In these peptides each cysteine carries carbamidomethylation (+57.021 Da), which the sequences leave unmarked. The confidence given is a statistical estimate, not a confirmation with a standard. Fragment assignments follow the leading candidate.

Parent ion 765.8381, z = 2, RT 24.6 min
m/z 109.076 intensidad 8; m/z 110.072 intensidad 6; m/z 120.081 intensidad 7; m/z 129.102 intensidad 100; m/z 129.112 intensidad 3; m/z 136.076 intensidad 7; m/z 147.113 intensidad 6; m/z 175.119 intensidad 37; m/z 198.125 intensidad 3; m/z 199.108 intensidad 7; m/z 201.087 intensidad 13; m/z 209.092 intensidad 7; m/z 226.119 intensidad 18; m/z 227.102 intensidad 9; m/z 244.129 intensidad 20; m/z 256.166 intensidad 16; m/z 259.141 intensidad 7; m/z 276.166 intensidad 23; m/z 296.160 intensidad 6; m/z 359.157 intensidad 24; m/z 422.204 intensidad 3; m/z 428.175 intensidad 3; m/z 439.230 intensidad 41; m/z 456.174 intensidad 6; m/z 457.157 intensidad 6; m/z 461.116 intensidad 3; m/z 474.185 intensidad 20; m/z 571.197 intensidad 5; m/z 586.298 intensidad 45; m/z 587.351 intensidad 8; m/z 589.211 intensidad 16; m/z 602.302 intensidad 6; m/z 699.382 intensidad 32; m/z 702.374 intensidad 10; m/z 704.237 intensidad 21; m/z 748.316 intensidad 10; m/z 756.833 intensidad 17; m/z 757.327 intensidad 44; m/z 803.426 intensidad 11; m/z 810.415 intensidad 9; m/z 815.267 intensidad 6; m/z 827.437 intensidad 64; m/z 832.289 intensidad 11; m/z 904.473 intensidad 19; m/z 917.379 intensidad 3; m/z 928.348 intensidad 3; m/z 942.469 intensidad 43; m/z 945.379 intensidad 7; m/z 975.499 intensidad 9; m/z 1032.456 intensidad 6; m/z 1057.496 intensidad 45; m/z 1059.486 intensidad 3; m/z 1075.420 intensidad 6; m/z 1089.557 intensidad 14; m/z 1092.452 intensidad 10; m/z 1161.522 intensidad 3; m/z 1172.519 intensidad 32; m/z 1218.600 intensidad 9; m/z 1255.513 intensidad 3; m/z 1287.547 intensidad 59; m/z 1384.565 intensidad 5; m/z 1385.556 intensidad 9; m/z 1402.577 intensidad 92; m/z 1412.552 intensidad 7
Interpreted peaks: 1402.577 [y11], 827.437 [y6], 1287.547 [y10], 586.298 [y4], 1057.496 [y8], 757.327 [prec-NH3++], 942.469 [y7], 439.230 [y3], 175.119 [y1], 1172.519 [y9], 699.382 [y5], 359.157 [b3], 276.166 [y2], 704.237 [b6], 474.185 [b4], 244.129 [b2], 226.119 [b2-H2O], 756.833 [prec-H2O++], 589.211 [b5], 832.289 [b7], 1092.452 [b9], 810.415 [y6-NH3], 1385.556 [y11-NH3], 227.102 [b2-NH3], 136.076 [immonium Y], 120.081 [immonium F], 945.379 [b8], 259.141 [y2-NH3], 457.157 [b4-NH3], 815.267 [b7-NH3], 1075.420 [b9-NH3], 456.174 [b4-H2O], 1384.565 [y11-H2O], 571.197 [b5-H2O], 129.112 [immonium R], 917.379 [a8], 422.204 [y3-NH3], 1255.513 [b10], 461.116 [internal DDDD], 928.348 [b8-NH3]
Call: KDDDDDQLFYTR (prob. 99%)
Calculated mass: 1529.6634 Da
Error: -1.2 ppm
Share of listed intensity explained: 74%
Bonds covered: 11 of 11
Protein match: Multifunctional procollagen lysine hydroxylase and glycosyltransferase LH3 (PLOD3, O60568)
Residues: 186-197

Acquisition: Biological source: Homo sapiens. Sample details: run type: fraction series; strain: Hep3B; material: cells; health: hepatocellular carcinoma; method: Q Exactive, data-dependent LC-MS/MS; fraction: fraction 16. Fragmentation method: HCD.